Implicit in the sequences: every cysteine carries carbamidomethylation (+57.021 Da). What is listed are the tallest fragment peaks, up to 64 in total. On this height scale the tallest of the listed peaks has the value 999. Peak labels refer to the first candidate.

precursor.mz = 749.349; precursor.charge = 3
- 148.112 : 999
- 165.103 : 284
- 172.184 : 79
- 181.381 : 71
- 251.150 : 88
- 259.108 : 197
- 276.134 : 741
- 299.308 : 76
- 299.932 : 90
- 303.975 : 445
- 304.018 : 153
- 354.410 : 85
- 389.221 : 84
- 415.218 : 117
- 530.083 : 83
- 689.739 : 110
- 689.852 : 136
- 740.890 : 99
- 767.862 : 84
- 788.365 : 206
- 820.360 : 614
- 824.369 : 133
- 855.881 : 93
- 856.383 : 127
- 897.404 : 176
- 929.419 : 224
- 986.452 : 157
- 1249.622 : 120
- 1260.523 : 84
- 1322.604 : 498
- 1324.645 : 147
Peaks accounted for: [(415.22, "y3 +HMK"), (897.40, "y7"), (820.36, "y13^2"), (855.88, "y14^2 +A"), (929.42, "y15^2 +F"), (276.13, "b2 +FQ"), (389.22, "b3 +I"), (788.37, "y13-CH4SO^2"), (259.11, "b2-NH3"), (856.38, "y14^2 13C")]
ID: FQIFAPNQQQM[Oxidation]HVMDHMK
P(correct): 0.85
Could also be: anything else - 0.15
PTMs: oxidation on M11; Chemical formula: C98H148N28O27S3; Explained intensity: 39%; Bond coverage: 6 of 17; Taxon: Danio rerio; Measured neutral mass: 2245.025 Da; Residues the ladder does not order: F1-Q2, P6-M11, H12-D15, H16-K18

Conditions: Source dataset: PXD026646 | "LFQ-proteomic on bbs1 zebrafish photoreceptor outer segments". The sample was taken from Danio rerio. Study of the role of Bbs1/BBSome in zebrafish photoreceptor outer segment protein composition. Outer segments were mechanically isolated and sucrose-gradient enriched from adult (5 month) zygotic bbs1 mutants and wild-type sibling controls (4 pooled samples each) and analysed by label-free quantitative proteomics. Sample conditions: material: photoreceptor outer segments (retina); genotype: bbs1 knockout; time: adult, 5 months; extract: sucrose gradient enriched outer segments. Proteolysis was carried out with trypsin. Instrument and fragmentation method: Q Exactive HF, HCD.